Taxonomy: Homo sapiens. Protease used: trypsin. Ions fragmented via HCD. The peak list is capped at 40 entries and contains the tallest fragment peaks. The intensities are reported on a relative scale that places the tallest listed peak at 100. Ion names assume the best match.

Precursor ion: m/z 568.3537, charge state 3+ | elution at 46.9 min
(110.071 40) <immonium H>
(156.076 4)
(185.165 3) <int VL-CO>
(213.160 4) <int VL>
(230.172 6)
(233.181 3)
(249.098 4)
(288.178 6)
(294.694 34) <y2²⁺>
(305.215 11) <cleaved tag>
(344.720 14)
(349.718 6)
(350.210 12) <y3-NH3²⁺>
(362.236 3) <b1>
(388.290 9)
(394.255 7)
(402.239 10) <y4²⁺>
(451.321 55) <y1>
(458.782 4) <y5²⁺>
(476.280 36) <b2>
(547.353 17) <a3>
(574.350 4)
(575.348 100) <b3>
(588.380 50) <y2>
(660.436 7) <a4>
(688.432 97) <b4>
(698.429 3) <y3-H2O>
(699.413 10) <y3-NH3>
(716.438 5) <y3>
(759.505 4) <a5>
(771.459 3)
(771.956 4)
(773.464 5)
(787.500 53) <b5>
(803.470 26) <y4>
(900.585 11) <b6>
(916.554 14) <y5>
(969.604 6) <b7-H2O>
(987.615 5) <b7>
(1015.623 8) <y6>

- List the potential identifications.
  [+304.2071]-GNVLVLSQHK[+304.2071] [0.99]